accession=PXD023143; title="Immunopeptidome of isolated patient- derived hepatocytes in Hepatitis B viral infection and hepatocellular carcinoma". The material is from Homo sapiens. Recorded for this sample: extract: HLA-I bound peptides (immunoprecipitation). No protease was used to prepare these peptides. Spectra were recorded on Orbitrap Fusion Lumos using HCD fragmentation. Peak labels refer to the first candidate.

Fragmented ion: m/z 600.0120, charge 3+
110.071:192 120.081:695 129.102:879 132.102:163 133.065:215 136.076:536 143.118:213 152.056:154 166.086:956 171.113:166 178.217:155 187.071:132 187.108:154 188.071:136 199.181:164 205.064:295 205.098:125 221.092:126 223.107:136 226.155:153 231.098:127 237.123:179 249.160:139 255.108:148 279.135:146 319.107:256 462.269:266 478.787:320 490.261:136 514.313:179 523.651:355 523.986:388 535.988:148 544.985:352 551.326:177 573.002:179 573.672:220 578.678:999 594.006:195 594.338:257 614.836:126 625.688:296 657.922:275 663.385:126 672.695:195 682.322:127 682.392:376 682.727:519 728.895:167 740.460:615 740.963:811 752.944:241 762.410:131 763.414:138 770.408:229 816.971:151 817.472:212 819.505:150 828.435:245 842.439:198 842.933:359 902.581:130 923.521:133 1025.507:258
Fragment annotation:
166.09  y1
237.12  y2
819.51  y8
478.79  y9^2
740.46  y14^2
205.06  b2
319.11  b3
490.26  b9^2
752.94  b14^2
816.97  b16^2
255.11  b3-CH4SO
578.68  precursor-CH4SO^3
594.01  precursor-H2O^3
594.34  precursor-NH3^3
110.07  imm H
120.08  imm F
740.96  y14^2+i
817.47  b16^2+i
Rank 1: M[+15.9949]GNPKVKAHGKKVLGAF (confidence 99%)
Chemical formula: C81H136N24O20S | Theoretical neutral mass: 1797.0083 Da | Precursor error: +3.2 ppm | Explained intensity: 40% | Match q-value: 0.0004